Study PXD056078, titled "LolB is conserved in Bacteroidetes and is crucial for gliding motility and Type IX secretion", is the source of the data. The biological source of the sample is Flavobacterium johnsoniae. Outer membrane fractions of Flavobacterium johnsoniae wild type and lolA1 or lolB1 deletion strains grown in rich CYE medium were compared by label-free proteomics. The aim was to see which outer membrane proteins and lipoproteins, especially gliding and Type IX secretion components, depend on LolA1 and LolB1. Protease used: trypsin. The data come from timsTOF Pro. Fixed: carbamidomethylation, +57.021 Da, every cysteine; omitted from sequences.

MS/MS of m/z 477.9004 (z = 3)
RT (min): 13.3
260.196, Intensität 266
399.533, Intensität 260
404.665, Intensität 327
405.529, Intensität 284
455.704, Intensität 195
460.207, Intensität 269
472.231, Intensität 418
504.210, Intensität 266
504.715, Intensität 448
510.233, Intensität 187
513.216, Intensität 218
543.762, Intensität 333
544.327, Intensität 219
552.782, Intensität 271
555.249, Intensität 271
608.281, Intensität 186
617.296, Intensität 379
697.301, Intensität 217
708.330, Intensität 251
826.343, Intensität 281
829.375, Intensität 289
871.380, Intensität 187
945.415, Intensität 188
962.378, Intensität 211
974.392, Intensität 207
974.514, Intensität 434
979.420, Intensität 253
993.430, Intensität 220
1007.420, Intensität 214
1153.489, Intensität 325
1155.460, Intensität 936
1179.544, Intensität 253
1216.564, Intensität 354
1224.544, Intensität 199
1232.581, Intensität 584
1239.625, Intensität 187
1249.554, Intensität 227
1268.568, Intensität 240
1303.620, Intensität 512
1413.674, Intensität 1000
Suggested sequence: not identified
Precursor neutral mass: 1430.679 Da